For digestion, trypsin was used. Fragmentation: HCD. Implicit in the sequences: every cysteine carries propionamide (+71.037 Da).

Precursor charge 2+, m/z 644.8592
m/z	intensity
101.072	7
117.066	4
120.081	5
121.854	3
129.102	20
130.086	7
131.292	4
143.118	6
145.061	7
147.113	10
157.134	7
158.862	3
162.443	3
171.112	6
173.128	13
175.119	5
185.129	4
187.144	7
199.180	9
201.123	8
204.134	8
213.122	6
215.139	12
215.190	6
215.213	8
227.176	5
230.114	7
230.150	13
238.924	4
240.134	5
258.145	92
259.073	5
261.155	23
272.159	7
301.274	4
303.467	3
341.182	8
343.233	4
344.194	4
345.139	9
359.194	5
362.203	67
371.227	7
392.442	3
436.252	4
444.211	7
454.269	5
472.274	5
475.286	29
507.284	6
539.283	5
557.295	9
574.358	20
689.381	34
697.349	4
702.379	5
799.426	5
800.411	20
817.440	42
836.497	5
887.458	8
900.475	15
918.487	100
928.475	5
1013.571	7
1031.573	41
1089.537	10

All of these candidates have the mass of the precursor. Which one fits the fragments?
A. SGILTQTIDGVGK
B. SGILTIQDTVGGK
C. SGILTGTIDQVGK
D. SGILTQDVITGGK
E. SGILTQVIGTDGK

Answer D: SGILTQDVITGGK. How many b and y ions match? 10 for A, 10 for B, 9 for C, 14 for D and 10 for E.

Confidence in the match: secure, 99%
Fragment ions: y1 = 147.113, y2 = 204.134, y3 = 261.155, y4 = 362.203, y5 = 475.286, y6 = 574.358, y7 = 689.381, y8 = 817.440, y9 = 918.487, y10 = 1031.573, b2 = 145.061, b3 = 258.145, b4 = 371.227, b5 = 472.274, y1-H2O = 129.102, y1-NH3 = 130.086, y4-H2O = 344.194, y8-H2O = 799.426, y8-NH3 = 800.411, y9-H2O = 900.475, y10-H2O++ = 507.284, b3-H2O = 240.134, b5-H2O = 454.269, b7-H2O = 697.349, a2 = 117.066, a3 = 230.150, a4 = 343.233, GI-CO internal = 143.118, GI internal = 171.112, LT-CO internal = 187.144, IL-CO internal = 199.180, LT internal = 215.139, IL internal = 227.176, TQ internal = 230.114, ITG internal = 272.159, TQD internal = 345.139, TQDV internal = 444.211, Imm-Q = 101.072